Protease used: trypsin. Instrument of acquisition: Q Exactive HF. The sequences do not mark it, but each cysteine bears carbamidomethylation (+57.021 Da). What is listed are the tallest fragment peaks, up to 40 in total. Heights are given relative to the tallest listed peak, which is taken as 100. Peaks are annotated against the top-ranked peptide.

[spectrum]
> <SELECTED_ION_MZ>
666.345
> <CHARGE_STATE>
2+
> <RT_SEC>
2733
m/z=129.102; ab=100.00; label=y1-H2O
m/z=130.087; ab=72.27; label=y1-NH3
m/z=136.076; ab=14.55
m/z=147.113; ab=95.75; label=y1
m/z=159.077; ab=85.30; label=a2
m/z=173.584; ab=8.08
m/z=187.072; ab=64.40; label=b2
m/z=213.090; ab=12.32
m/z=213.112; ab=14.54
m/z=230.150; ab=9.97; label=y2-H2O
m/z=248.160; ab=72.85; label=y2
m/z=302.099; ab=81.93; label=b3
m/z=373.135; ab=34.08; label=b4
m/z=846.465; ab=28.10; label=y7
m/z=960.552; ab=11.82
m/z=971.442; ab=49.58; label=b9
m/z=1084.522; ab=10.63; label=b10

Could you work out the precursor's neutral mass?
1330.675 Da, from (m/z − 1.00728) × 2.

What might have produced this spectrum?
{"DADAIAREELTK": "very high, 99%"}